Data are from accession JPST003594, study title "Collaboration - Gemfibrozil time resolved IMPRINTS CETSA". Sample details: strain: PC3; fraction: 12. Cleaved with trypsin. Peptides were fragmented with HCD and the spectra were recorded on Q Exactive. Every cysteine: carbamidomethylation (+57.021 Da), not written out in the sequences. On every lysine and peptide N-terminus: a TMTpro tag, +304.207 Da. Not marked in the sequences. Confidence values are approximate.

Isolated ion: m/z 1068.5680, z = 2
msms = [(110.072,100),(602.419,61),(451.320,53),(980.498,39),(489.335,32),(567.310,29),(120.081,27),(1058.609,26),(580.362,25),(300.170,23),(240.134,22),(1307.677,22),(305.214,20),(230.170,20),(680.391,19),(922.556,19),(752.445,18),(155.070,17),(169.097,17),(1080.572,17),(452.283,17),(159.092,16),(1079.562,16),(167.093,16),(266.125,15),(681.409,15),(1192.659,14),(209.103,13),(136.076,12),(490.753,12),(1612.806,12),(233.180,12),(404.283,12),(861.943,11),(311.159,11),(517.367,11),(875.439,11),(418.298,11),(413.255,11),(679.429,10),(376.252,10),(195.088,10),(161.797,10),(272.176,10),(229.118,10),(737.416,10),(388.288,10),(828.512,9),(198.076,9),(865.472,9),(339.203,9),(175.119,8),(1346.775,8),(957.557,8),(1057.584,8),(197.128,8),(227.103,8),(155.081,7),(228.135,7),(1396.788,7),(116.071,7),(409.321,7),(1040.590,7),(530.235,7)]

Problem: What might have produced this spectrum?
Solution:
1. FDLGQDVIDFTGHALAL [99%]

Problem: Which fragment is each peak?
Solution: 110.072 [immonium H] | 980.498 [b6] | 567.310 [b2] | 120.081 [immonium F] | 1307.677 [b9] | 305.214 [cleaved tag] | 680.391 [b3] | 1080.572 [b7 M+1] | 452.283 [b1] | 1079.562 [b7] | 266.125 [internal-GHA] | 1192.659 [b8] | 1612.806 [b12] | 875.439 [b13²⁺] | 737.416 [b4] | 865.472 [b5]

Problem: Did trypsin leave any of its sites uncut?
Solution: Count: 0.

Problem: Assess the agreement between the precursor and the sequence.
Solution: The error is -0.4 ppm, given a calculated m/z of 1068.5685.

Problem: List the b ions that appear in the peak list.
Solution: b1, b2, b3, b4, b5, b6, b7, b8, b9, b12 and b13.

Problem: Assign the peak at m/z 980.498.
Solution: Peak at m/z 980.498, assigned b6: the first 6 residues (FDLGQD), charge 1+.